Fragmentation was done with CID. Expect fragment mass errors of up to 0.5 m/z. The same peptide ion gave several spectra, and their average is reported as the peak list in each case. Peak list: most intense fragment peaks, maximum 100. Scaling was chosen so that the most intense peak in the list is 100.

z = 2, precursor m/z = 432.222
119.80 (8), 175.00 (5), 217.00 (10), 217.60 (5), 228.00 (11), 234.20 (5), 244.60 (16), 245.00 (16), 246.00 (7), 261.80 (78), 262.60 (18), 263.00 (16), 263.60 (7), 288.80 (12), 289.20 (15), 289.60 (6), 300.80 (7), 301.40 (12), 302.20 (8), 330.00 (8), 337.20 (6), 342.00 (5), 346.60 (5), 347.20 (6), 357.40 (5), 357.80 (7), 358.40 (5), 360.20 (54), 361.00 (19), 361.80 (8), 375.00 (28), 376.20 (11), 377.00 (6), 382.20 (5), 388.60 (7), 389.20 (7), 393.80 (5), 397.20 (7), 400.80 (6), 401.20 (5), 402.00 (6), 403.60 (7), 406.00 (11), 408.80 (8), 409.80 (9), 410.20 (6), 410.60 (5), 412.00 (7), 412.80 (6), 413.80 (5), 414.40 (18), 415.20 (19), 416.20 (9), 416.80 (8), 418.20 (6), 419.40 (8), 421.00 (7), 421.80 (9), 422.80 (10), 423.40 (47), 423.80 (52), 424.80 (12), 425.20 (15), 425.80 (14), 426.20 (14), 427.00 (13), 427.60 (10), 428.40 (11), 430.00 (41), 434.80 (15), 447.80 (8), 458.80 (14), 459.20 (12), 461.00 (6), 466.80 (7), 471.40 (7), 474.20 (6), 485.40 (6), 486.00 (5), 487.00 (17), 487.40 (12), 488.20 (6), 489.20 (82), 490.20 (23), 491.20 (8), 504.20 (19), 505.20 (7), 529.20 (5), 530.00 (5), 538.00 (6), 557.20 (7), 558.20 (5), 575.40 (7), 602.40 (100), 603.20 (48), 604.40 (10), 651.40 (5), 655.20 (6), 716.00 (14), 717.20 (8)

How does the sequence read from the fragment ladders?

Taking the precursor at m/z 432.222 with its charge of 2+, we get a neutral mass of 862.429 Da.

y ladder, starting at 19.018 for water plus a proton, read from the C-terminus:
y1 175.00: +155.98 = R
y2 289.20: +114.20 = N
y3 360.20: +71.00 = A
y4 489.20: +129.00 = E
y5 602.40: +113.20 = L/I
Taking the last y ion from MH+ leaves 261.04 = a gap that could be F + N, or M(+15.99) + N

b ions in order from the N-terminus, measured from a proton (1.007):
b2 261.80: +260.79 = a gap that could be F + N, or M(+15.99) + N
b3 375.00: +113.20 = L/I
b4 504.20: +129.20 = E
End of the b ladder to MH+ - H2O: 341.23 = a gap, left open

These steps get as far as [260.79 Da]LEANR, leaving the gaps open. L is written for L/I.

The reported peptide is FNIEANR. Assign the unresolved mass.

- FN: calculated 261.111, observed 260.79
The whole peptide comes to 862.430 Da, against 862.429 measured.

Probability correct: 98%
Explained peaks:
- 175.00: y1
- 289.20: y2
- 360.20: y3
- 489.20: y4
- 602.40: y5
- 261.80: b2
- 375.00: b3
- 504.20: b4
- 557.20: b5-H2O
- 347.20: a3
- 245.00: b2-NH3 or y4(2+)
- 423.40: prec-H2O(2+)
- 490.20: y4 iso1
- 505.20: b4 iso1